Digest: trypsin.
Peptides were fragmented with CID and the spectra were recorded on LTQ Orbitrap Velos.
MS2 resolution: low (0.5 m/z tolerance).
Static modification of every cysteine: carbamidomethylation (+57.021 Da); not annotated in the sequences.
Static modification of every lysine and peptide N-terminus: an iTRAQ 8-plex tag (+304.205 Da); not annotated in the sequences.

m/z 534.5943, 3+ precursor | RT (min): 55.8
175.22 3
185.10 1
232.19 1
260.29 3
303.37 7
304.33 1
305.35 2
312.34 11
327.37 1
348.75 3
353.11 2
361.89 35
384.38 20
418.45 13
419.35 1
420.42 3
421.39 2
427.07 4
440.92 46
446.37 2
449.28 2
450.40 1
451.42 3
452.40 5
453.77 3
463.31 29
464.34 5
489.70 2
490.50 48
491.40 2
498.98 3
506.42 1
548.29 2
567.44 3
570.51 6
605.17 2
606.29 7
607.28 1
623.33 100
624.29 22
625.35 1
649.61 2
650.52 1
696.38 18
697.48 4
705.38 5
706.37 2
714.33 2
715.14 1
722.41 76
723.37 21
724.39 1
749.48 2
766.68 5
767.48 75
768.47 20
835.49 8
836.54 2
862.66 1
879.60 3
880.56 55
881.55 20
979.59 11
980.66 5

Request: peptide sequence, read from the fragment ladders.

For the precursor at m/z 534.5943 in charge state 3+, the neutral mass is 1600.761 Da.

Series: y; read from: C-terminus; start: water plus a proton (19.018):
y1 175.22: +156.20 = R
y2 303.37: +128.15 = Q
y3 463.31: +159.94 = C(+57.02)
y4 623.33: +160.02 = C(+57.02)
y5 722.41: +99.08 = V
y6 835.49: +113.08 = L/I
Delta mass, final y ion to intact peptide (MH+): 766.28 = an unassigned stretch

b ladder as read from the N-terminus, with a proton (1.007) as the base:
b1 452.40: +451.39 = F with the terminal +304.21
b2 567.44: +115.04 = D
b3 696.38: +128.94 = E
b4 767.48: +71.10 = A
b5 880.56: +113.08 = L/I
b6 979.59: +99.03 = V

The match is the peptide FDEAIVCCQR. Its calculated mass is 1600.764 Da. These steps cannot tell L from I.

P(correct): 99%
Peak assignments: 175.22: y1, 303.37: y2, 312.34: y4++, 361.89: y5++, 384.38: b4++, 418.45: y6++, 440.92: b5++, 452.40: b1, 453.77: y7++, 463.31: y3, 464.34: y3 iso1, 490.50: b6++, 567.44: b2, 570.51: b7++, 606.29: y4-NH3, 607.28: y4-NH3 iso1, 623.33: y4, 624.29: y4 iso1, 696.38: b3, 697.48: b3 iso1, 714.33: b9++, 722.41: y5, 723.37: y5 iso1, 767.48: b4, 768.47: b4 iso1, 835.49: y6, 836.54: y6 iso1, 880.56: b5, 881.55: b5 iso1, 979.59: b6, 980.66: b6 iso1